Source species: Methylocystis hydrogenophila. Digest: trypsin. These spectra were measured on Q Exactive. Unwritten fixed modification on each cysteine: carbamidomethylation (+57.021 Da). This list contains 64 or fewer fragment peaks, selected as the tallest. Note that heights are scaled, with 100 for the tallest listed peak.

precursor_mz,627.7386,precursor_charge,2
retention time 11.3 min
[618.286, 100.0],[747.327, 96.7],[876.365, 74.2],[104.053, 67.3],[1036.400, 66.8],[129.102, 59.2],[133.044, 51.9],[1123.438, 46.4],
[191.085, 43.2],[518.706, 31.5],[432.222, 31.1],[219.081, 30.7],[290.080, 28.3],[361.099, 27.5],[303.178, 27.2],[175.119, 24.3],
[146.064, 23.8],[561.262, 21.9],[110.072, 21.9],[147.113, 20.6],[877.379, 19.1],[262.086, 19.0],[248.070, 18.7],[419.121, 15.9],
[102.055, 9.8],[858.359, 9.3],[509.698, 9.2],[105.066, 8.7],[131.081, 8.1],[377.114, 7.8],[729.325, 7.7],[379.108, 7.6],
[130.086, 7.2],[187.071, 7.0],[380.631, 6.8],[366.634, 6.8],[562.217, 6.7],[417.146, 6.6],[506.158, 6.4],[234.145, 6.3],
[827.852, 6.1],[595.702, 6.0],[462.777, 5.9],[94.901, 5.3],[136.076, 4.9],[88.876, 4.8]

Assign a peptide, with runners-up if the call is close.
MSCEEGEEQR, 99%

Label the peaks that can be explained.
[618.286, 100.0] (y5),[747.327, 96.7] (y6),[876.365, 74.2] (y7),[104.053, 67.3] (immonium M),[1036.400, 66.8] (y8),[129.102, 59.2] (?),[133.044, 51.9] (immonium C(cam)),[1123.438, 46.4] (y9),
[191.085, 43.2] (a2),[518.706, 31.5] (y8++),[432.222, 31.1] (y3),[219.081, 30.7] (b2),[290.080, 28.3] (int. CE),[361.099, 27.5] (b3-H2O),[303.178, 27.2] (y2),[175.119, 24.3] (y1),
[146.064, 23.8] (?),[561.262, 21.9] (y4),[110.072, 21.9] (?),[147.113, 20.6] (?),[877.379, 19.1] (?),[262.086, 19.0] (int. CE-CO),[248.070, 18.7] (int. SC),[419.121, 15.9] (int. CEE),
[102.055, 9.8] (immonium E),[858.359, 9.3] (y7-H2O),[509.698, 9.2] (y8-H2O++),[105.066, 8.7] (?),[131.081, 8.1] (?),[377.114, 7.8] (int. SCE),[729.325, 7.7] (y6-H2O),[379.108, 7.6] (b3),
[130.086, 7.2] (?),[187.071, 7.0] (int. EG),[380.631, 6.8] (?),[366.634, 6.8] (?),[562.217, 6.7] (y9++),[417.146, 6.6] (?),[506.158, 6.4] (int. SCEE),[234.145, 6.3] (?),
[827.852, 6.1] (?),[595.702, 6.0] (?),[462.777, 5.9] (?),[94.901, 5.3] (?),[136.076, 4.9] (?),[88.876, 4.8] (?)

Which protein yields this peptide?
Cell division protein ZapA (EHO51_14065, A0A3G8M977, Methylocystis rosea), residues 15 to 24.

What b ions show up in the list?
b2 and b3.

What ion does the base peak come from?
m/z 618.286 represents y5, namely the last 5 residues (GEEQR), charge 1+.

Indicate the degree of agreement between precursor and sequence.
Taking 627.7399 as the calculated m/z, the error equals -2.1 ppm.